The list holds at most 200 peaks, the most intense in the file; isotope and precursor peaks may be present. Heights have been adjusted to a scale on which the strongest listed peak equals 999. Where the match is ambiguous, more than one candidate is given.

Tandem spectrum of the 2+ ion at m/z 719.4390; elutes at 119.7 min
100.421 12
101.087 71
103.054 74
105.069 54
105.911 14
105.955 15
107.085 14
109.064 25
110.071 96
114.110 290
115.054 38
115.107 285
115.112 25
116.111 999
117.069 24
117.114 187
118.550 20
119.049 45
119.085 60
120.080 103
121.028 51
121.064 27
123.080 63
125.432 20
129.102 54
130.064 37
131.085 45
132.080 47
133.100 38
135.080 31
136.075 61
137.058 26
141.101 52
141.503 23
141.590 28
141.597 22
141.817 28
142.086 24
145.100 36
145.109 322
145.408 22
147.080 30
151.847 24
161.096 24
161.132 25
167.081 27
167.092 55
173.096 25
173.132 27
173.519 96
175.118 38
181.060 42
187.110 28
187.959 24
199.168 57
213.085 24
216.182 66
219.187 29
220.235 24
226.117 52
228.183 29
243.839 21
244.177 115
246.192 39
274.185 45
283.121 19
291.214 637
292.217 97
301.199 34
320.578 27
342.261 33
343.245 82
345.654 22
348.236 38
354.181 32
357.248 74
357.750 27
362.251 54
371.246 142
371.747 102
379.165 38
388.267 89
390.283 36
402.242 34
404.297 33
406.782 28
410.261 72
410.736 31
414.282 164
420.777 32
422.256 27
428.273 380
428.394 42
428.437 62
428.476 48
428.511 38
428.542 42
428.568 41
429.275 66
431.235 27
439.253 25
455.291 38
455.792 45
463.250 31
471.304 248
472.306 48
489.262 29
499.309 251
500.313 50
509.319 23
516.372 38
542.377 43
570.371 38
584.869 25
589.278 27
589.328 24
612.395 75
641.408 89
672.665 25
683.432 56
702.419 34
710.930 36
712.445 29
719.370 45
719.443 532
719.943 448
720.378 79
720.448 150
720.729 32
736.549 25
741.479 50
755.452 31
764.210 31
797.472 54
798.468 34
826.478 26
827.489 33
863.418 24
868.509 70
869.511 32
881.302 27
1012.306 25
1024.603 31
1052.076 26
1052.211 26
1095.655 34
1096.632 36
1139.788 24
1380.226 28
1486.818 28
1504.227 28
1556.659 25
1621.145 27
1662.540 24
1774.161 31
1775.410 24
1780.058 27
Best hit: (itraq4)-VVAGVANALAHK(itraq4)
Conf.: very strong, 99%
Mass error: -5.1 ppm
Explained intensity: 57%
Bonds covered: 11 of 11
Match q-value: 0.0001
Precursor neutral mass: 1436.863 Da
Ions assigned:
- y1, 291.214
- y2, 428.273
- y3, 499.309
- y4, 612.395
- y5, 683.432
- y6, 797.472
- y7, 868.509
- y9, 1024.603
- b1, 244.177
- b2, 343.245
- b3, 414.282
- b4, 471.304
- b5, 570.371
- b6, 641.408
- b7, 755.452
- y1-NH3, 274.185
- y2-H2O, 410.261
- a1, 216.182
- a5, 542.377
- parent-NH3(2+), 710.930
- parent(2+), 719.443
- Imm-H, 110.071
- whole tag, 145.109
- tag reporter, 114.110
- tag reporter, 115.107
- tag reporter, 115.112
- tag reporter, 116.111
- tag reporter, 117.114
- y1 isotope, 292.217
- b4 isotope, 472.306
- y3 isotope, 500.313
- parent(2+) isotope, 719.943
- parent(2+) 2nd isotope, 720.448
- y7 isotope, 869.511

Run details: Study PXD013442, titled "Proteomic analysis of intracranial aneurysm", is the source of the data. This sample is of Homo sapiens origin. Experimental condition: material: brain vessel tissue; groups in itraq mix: control and three intracranial aneurysm subgroups (pooled). Enzyme used for proteolysis: trypsin. Instrument: LTQ Orbitrap, HCD.